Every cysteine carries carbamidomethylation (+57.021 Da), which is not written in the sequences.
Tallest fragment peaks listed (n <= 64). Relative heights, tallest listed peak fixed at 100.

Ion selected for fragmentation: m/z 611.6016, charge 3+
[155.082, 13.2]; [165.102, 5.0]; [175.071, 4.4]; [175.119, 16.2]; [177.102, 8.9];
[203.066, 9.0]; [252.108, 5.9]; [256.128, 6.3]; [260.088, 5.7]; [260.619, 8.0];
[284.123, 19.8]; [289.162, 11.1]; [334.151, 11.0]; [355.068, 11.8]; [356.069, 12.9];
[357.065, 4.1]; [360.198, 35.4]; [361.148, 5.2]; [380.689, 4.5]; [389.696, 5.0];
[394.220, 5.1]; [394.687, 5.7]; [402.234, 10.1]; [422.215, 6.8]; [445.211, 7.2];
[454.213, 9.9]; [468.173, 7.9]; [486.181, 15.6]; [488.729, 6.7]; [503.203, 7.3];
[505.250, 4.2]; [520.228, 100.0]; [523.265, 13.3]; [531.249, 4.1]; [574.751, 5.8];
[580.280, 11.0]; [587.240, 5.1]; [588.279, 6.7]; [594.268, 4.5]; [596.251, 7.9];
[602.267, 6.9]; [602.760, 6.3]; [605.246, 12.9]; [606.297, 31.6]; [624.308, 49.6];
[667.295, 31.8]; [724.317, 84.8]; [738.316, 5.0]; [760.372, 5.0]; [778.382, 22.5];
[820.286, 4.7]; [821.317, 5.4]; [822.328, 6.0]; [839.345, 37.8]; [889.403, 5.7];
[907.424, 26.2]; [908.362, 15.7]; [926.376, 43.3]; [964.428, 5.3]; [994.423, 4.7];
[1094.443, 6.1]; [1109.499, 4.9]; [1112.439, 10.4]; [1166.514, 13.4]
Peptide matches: {"GLNHTTPGESDGFCANR": "99%"}
Elemental formula: C74H113N25O28S
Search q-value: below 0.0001
Neutral mass: 1831.783 Da
Stretches of unproven order: G1-H4
Annotation:
y4	520.228
y6	724.317
b6	624.308
y8	926.376
y7	839.345
y3	360.198
y5	667.295
b6-H2O	606.297
b9	907.424
b8	778.382
int. PGE	284.123
y1	175.119
y8-H2O	908.362
int. PGESD	486.181
b12	1166.514
b5	523.265
int. PG	155.082
y11++	605.246
y2	289.162
y5++	334.151
y10	1112.439
b9++	454.213
int. SD	203.066
y4++	260.619
y11-H2O++	596.251
y4-NH3	503.203
b9-H2O++	445.211
b4	422.215
b10-H2O++	488.729
int. TPG	256.128
y4-NH3++	252.108
b12-H2O++	574.751
int. SDG	260.088
a4	394.220
b8++	389.696
b8-H2O	760.372
b8-H2O++	380.689
int. SD-CO	175.071
b5-H2O	505.250

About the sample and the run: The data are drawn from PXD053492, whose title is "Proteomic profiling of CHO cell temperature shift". The origin of the sample is Cricetulus griseus. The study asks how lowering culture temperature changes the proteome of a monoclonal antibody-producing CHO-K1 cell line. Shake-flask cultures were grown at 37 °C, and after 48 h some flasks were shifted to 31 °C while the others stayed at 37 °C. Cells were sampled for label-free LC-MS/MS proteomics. The sample: strain: CHO-K1 (monoclonal antibody producing); material: cells; medium: SFM-II; treatment: temperature shift to 31 °C. Proteins were digested with trypsin. Which instrument and fragmentation? Orbitrap Eclipse and HCD.